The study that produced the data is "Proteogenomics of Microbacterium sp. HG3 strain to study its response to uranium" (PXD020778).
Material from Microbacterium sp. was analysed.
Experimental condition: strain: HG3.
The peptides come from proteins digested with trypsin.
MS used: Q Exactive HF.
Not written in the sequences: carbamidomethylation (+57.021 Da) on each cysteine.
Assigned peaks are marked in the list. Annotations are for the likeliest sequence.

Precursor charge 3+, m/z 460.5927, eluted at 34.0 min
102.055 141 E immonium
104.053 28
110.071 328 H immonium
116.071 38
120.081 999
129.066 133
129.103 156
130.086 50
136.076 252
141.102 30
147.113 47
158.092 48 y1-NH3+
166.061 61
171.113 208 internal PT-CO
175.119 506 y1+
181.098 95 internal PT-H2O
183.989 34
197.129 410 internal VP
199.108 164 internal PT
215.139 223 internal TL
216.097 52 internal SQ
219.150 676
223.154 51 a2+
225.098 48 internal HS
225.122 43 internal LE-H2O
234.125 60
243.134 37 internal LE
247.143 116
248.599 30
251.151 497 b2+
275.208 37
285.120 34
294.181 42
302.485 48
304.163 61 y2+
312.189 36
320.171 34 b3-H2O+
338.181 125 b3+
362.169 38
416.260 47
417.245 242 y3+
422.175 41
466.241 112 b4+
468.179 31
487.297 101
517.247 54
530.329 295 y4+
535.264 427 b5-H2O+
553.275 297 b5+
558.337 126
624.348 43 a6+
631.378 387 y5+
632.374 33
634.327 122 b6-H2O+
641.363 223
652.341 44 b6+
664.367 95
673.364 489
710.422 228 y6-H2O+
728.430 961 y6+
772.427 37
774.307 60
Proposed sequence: LHSQSVPTLLER (99%)
Monoisotopic mass: 1378.7569 Da
Mass error: -0.4 ppm
Neutral mass: 1378.756 Da